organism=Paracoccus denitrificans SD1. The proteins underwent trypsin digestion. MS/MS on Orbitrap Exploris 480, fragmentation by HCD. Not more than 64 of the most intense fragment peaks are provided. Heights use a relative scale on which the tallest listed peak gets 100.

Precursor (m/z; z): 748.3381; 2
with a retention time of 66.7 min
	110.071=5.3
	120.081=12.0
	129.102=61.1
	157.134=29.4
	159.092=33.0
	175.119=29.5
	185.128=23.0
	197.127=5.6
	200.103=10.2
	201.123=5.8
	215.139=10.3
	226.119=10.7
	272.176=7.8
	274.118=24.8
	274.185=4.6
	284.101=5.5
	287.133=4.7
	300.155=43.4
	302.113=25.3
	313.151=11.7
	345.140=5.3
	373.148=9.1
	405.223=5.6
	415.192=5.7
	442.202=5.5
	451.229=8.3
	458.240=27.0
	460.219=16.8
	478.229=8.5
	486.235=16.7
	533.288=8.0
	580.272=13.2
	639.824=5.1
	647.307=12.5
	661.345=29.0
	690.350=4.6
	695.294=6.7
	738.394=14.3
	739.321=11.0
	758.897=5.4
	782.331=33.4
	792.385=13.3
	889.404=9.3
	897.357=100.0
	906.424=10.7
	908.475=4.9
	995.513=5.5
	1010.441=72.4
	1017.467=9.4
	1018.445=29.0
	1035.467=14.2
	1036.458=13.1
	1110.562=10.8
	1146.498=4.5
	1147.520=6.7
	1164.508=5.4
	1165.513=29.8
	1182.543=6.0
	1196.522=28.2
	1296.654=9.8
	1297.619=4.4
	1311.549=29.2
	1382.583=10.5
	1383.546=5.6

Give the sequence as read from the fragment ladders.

With m/z 748.3381 and charge 2+, the precursor has a neutral mass of 1494.662 Da.

Starting from water plus a proton (19.018), the y series reads from the C-terminus:
y1 175.119: +156.101 = R
y3 451.229: +276.110 = possibly E + F
y4 580.272: +129.043 = E
y5 695.294: +115.022 = D
y6 782.331: +87.037 = S
y7 897.357: +115.026 = D
y8 1010.441: +113.084 = L/I
y9 1196.522: +186.081 = W
y10 1311.549: +115.027 = D
y11 1382.583: +71.034 = A
Last y -> MH+ (whole peptide): 113.09 = L/I

b ladder as read from the N-terminus, with a proton (1.007) as the base:
b2 185.128: +184.121 = possibly A + L/I
b3 300.155: +115.027 = D
b4 486.235: +186.080 = W

Result: LADWLDSDE(276.110 Da)R, incomplete where a mass is shown. Read L as L or I.

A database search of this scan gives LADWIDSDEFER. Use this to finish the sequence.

Gap 276.110 -> FE (276.111)
Whole peptide: calculated 1494.663 Da, measured 1494.662.

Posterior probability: 0.99
Identified fragments: 120.08 [imm F], 157.13 [a2], 159.09 [imm W], 175.12 [y1], 185.13 [b2], 274.12 [internal DW-CO], 287.13 [y2-NH3], 300.16 [b3], 302.11 [internal DW], 373.15 [internal ADW], 451.23 [y3], 458.24 [a4], 486.24 [b4], 580.27 [y4], 695.29 [y5], 782.33 [y6], 897.36 [y7], 1010.44 [y8], 1196.52 [y9], 1311.55 [y10], 1382.58 [y11]